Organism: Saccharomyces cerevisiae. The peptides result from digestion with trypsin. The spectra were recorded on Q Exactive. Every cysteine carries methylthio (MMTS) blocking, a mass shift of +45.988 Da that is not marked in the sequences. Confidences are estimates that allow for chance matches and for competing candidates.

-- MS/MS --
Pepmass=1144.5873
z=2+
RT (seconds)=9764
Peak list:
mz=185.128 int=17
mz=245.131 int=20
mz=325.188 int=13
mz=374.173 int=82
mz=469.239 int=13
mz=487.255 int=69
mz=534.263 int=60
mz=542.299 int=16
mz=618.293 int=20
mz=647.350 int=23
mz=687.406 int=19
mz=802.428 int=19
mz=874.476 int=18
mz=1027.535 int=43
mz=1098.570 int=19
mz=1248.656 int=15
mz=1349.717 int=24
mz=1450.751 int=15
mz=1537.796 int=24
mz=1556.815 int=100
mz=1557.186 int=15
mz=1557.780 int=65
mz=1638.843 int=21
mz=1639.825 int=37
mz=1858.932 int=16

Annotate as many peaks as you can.
| m/z | ion |
|---|---|
| 534.26 | y4 |
| 647.35 | y5 +I |
| 874.48 | y7 +NL |
| 1248.66 | y10 +NFL |
| 1349.72 | y11 +T |
| 1450.75 | y12 +T |
| 1537.80 | y13 +S |
| 1638.84 | y14 +T |
| 1858.93 | y16 +GY |
| 185.13 | b2 +AL |
| 487.26 | b6 |
| 325.19 | b4-H2O |
| 469.24 | b6-H2O |

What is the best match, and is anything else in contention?
ALSASGYTSTTNFLNLISNWK
Assignment confidence: strong

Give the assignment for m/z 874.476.
The peak at m/z 874.476 is assigned to y7, which represents the last 7 residues (NLISNWK), charge 1+.

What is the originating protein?
Alanine/arginine aminopeptidase (AAP1, P37898), residues 561 to 581.

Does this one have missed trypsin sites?
Zero.